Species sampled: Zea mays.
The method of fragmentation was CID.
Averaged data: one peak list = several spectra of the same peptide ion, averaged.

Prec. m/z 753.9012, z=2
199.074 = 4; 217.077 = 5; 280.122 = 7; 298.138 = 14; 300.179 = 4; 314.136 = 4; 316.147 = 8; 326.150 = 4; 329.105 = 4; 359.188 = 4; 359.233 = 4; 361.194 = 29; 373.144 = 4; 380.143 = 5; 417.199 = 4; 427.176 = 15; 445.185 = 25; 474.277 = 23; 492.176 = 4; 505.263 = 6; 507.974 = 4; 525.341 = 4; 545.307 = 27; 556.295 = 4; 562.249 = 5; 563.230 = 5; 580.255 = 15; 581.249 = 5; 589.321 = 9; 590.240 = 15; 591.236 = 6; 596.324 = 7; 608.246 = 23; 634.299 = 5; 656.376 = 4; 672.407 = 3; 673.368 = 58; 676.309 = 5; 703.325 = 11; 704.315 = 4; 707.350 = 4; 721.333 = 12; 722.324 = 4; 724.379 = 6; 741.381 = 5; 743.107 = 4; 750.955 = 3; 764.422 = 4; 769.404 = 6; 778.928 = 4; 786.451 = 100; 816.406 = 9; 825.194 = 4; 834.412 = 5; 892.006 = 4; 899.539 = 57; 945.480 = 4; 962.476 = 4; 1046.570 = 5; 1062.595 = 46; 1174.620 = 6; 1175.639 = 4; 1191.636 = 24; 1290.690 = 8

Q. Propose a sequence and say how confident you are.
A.
1) ESVEYILQALWR: near certain, 99%

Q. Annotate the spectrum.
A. b2 = 217.077; b3-H2O = 298.138; b3 = 316.147; y2 = 361.194; b4-H2O = 427.176; b4 = 445.185; y3 = 474.277; int. VEYI = 505.263; y4 = 545.307; a5 = 580.255; a5 M+1 = 581.249; b5-H2O = 590.240; b5-H2O M+1 = 591.236; y9²⁺ = 596.324; b5 = 608.246; y5 = 673.368; b6-H2O = 703.325; b6 = 721.333; b6 M+1 = 722.324; y6 = 786.451; b7-H2O = 816.406; b7 = 834.412; y7 = 899.539; b8 = 962.476; y8 = 1062.595; y9-NH3 = 1174.620; y9-NH3 M+1 = 1175.639; y9 = 1191.636; y10 = 1290.690

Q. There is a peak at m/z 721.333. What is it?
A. m/z 721.333 corresponds to b6, i.e. the first 6 residues (ESVEYI), charge 1+.

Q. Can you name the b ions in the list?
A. b2, b3, b4, b5, b6, b7 and b8.